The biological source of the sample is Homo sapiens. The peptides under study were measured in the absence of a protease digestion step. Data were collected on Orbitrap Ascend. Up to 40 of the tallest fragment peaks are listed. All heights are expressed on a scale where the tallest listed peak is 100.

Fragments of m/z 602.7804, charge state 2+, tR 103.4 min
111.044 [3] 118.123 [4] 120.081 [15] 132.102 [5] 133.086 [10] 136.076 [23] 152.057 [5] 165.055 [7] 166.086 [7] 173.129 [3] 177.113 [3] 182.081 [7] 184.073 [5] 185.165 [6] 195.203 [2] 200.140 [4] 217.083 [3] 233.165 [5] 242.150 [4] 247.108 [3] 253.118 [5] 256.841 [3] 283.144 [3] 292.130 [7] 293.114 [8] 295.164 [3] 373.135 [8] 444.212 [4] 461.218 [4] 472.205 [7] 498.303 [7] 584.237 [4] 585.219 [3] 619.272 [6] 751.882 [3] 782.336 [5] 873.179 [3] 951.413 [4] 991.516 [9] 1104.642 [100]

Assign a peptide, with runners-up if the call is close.
DEQVFYIQY - firm, 99%

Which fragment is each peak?
y_1 182.081; b_3 373.135; b_4 472.205; b_5 619.272; b_6 782.336; y_2-H2O 292.130; y_2-NH3 293.114; a_2 217.083; a_4 444.212; imm(F) 120.081; imm(Y) 136.076